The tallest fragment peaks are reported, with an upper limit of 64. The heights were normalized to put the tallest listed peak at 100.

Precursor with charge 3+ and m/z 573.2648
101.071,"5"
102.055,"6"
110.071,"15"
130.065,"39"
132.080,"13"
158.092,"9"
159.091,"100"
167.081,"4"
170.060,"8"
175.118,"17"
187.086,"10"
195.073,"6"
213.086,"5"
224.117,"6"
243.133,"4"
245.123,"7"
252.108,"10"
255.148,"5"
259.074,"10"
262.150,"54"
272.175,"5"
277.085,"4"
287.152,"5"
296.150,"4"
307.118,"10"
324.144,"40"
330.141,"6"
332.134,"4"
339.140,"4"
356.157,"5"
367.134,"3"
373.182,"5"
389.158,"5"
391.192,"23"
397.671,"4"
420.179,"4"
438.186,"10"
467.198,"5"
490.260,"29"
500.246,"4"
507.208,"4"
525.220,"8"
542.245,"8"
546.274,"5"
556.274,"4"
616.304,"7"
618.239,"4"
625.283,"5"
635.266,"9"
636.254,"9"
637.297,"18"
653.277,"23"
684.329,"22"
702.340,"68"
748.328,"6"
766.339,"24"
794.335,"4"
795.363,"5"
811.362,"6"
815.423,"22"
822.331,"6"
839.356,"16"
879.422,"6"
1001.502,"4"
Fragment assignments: 175.118 -> y1 +R, 262.150 -> y2 +S, 391.192 -> y3 +E, 490.260 -> y4 +V, 637.297 -> y5 +M(+15.99), 766.339 -> y6 +E, 879.422 -> y7 +L, 324.144 -> b2 +WH, 438.186 -> b3 +N, 525.220 -> b4 +S, 653.277 -> b5 +Q, 839.356 -> b6 +W, 420.179 -> b6^2, 158.092 -> y1-17, 245.123 -> y2-17, 373.182 -> y3-18, 702.340 -> y6-64, 748.328 -> y6-18, 815.423 -> y7-64, 1001.502 -> y8-64, 507.208 -> b4-18, 635.266 -> b5-18, 636.254 -> b5-17, 822.331 -> b6-17, 296.150 -> a2, 625.283 -> a5, 811.362 -> a6, 243.133 -> internal LE, 252.108 -> internal HN, 259.074 -> internal EM(+15.99)-18, 277.085 -> internal EM(+15.99), 330.141 -> internal NSQ, 339.140 -> internal HNS, 467.198 -> internal HNSQ, 101.071 -> imm. Q, 102.055 -> imm. E, 110.071 -> imm. H, 159.091 -> imm. W
Hits:
1. WHNSQWLEM(+15.99)VESR 99%
PTMs: oxidation on M9
Chemical formula: C75H108N22O23S
Monoisotopic mass: 1716.7678 Da
Precursor mass error: +2.8 ppm
Explained intensity: 75%
From protein: Kinesin-associated protein 3 (Kifap3, P70188)
Measured neutral mass: 1716.773 Da
Residues the ladder does not order: W1-H2

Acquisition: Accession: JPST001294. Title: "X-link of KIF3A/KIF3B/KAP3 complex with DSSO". The sample material stems from Mus musculus. The proteins had been digested by trypsin. Acquisition: HCD on Q Exactive.